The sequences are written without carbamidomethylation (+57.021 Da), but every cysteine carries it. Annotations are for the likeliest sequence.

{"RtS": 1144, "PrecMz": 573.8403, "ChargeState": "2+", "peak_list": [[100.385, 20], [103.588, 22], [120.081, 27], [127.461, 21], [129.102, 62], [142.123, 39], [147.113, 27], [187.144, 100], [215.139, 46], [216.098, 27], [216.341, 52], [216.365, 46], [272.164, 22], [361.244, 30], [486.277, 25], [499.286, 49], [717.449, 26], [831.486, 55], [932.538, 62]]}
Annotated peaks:
y1 +K: 147.113
y3 +TL: 361.244
y7: 717.449
y9 +GG: 831.486
y10 +T: 932.538
b2 +IT: 215.139
y1-H2O: 129.102
a2: 187.144
internal-TGG: 216.098
Proposed peptide: ITTGGTLAATLK
Estimated confidence: 0.90
Could also be: -
Modified residues: none; Formula: C50H91N13O17; Calculated mass: 1145.6656 Da; Mass error: +0.4 ppm; Share of listed intensity explained: 57%; Backbone bonds with an ion: 5 of 11; Protein: Histone deacetylase (H312_01150, A0A059F2H3); Protein positions: 105-116; Observed mass: 1145.666 Da; Residues whose order the peaks leave open: I1-T2, T6-A9, T10-L11

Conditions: The origin of the sample is Anncaliia algerae. Sample conditions: material: purified polar tubes from germinated spores; extract: sequential extract: 2.5% SDS, then 2.5% SDS with 100 mM DTT. The protease used was trypsin. Spectra were recorded on Q Exactive HF using HCD fragmentation.